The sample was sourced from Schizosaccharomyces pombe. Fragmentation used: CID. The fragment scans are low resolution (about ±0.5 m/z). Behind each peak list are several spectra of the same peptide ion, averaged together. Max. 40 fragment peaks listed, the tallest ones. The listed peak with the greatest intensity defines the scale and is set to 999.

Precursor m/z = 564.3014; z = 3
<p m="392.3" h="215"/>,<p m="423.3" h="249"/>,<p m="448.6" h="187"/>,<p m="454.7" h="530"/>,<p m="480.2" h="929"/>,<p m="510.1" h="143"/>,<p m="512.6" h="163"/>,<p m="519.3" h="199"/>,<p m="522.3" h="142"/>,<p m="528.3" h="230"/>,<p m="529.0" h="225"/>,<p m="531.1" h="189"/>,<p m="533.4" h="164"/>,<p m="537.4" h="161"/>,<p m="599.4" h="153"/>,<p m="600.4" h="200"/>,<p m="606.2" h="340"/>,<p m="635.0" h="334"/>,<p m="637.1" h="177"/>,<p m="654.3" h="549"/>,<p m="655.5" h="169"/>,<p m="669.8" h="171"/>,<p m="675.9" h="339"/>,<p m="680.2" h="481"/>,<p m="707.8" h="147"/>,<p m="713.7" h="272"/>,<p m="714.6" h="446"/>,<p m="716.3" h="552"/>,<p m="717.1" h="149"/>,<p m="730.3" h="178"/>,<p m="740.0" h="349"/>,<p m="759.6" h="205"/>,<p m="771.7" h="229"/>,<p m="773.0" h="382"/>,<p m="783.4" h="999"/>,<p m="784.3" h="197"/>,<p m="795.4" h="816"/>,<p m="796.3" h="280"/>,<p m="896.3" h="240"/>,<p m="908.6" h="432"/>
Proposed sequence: LVAEQIELDEAGYIK
P(correct): 0.99
Modifications: none | Intensity explained: 66% | Protein: Thioredoxin reductase (trr1, Q92375) | Taxon: Schizosaccharomyces pombe | Stretches of unproven order: L1-V2, A3-I6, E10-A11
Annotated peaks: {"b7": 783.4, "y4": 480.2, "y7": 795.4, "b13++": 716.3, "b6": 654.3, "y8++": 454.7, "y6": 680.2, "y8": 908.6, "b14++": 773.0, "y13++": 740.0, "b11++": 606.2, "b12++": 635.0, "y7 isotope": 796.3, "y3": 423.3, "b8": 896.3, "b7++": 392.3, "y9++": 519.3, "b7 isotope": 784.3, "b8++": 448.6}